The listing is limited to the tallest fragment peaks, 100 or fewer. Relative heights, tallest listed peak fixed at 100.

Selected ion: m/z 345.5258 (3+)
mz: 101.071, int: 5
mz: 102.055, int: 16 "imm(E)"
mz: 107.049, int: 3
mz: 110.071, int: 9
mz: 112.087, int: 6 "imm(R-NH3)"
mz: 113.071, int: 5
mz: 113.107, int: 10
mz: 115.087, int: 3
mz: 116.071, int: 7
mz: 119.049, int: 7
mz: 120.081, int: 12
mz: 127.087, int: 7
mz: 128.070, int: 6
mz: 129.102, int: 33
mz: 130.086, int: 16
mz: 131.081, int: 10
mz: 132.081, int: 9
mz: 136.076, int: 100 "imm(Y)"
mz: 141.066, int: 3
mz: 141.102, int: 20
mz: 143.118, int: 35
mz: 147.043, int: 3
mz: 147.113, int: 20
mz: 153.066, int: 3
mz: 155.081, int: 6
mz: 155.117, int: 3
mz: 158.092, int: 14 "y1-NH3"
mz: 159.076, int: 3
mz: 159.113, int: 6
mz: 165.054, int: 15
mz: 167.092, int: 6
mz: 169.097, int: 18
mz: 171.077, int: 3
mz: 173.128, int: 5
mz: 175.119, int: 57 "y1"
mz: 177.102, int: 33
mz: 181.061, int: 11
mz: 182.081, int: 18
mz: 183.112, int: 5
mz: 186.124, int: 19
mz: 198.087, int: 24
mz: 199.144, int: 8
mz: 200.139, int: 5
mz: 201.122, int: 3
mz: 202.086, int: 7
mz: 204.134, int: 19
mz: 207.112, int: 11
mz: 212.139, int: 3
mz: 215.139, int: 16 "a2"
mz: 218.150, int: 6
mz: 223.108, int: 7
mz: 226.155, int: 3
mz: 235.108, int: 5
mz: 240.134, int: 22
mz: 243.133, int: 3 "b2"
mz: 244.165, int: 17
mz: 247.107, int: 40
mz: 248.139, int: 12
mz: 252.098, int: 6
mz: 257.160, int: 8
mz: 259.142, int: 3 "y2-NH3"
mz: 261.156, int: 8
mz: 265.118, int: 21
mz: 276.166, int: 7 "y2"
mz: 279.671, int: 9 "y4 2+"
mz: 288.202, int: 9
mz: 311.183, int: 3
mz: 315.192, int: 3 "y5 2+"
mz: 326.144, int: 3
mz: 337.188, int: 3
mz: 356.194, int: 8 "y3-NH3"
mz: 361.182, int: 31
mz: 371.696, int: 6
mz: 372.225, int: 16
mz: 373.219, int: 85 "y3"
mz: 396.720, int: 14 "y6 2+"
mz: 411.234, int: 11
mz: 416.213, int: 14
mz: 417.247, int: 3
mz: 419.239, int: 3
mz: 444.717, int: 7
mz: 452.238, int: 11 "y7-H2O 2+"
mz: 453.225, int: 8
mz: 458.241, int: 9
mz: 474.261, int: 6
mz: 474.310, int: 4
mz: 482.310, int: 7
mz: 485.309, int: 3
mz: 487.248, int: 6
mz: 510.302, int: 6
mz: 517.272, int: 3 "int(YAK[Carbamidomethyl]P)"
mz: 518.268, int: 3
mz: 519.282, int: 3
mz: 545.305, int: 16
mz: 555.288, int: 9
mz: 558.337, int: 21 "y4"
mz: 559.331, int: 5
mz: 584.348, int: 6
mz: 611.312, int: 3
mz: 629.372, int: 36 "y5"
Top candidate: IEYAK[Carbamidomethyl]PTR (highly likely, 90%)
PTMs: carbamidomethylation on K5
Intensity explained: 34%
Bond coverage: 6 of 7
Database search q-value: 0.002
From protein: Heterogeneous nuclear ribonucleoprotein L (Hnrnpl, Q8R081)
Protein's organism: Mus musculus
Order not shown by the fragments: I1-E2

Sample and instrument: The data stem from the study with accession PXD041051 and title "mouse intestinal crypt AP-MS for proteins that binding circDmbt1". The specimen is from Mus musculus. This study looks for mouse intestinal crypt proteins that bind the circular RNA circDmbt1. Crypt protein extracts were pulled down with a biotin-labelled circDmbt1 probe or a control probe and analysed by mass spectrometry. Sample details: material: intestinal crypt protein extract; treatment: control RNA probe pull-down; extract: biotin RNA probe pull-down eluate. Proteolysis: trypsin. How were the spectra acquired? On Q Exactive, using HCD.